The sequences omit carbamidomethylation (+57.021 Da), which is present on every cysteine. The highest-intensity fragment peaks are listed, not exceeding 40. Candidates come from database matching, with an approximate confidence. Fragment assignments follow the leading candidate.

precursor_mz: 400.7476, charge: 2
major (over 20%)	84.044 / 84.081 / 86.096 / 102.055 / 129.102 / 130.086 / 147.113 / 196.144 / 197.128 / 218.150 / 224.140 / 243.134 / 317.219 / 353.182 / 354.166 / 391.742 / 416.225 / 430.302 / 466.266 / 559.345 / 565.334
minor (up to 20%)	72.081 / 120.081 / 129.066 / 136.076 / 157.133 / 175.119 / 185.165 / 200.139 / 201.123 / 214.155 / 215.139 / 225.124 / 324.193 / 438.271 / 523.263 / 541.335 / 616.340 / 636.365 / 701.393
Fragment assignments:
| m/z | ion |
|---|---|
| 218.150 | y2+ |
| 129.102 | y1-H2O+ |
| 86.096 | imm(L/I) |
| 147.113 | y1+ |
| 466.266 | b4-H2O+ |
| 84.081 | imm(K-NH3) |
| 391.742 | p-H2O++ |
| 130.086 | y1-NH3+ |
| 317.219 | y3+ |
| 84.044 | imm(E-H2O) |
| 353.182 | b3-H2O+ |
| 559.345 | y5+ |
| 430.302 | y4+ |
| 565.334 | b5-H2O+ |
| 354.166 | b3-NH3+ |
| 102.055 | imm(E) |
| 224.140 | b2-H2O+ |
| 243.134 | int LE |
| 225.124 | b2-NH3+ |
| 541.335 | y5-H2O+ |
| 200.139 | y2-H2O+ |
| 214.155 | a2+ |
| 72.081 | imm(V) |
| 215.139 | int LE-CO |
| 201.123 | y2-NH3+ |
| 636.365 | b6-H2O+ |
Best candidate: QLELVAK, probability 99%
Formula: C36H65N9O11
Calculated monoisotopic mass: 799.4804 Da
Error: +0.4 ppm
Explained intensity: 77%
Cleavages seen: 5 of 6
Protein match: Rab-GAP TBC domain-containing protein (KIW84_061009, A0A9D5A639)
Species: Pisum sativum
Precursor neutral mass: 799.481 Da

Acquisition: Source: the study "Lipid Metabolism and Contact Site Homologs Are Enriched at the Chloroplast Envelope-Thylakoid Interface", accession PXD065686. The specimen is from Lathyrus oleraceus. Cleaved with trypsin. Analysis was carried out on Orbitrap Eclipse.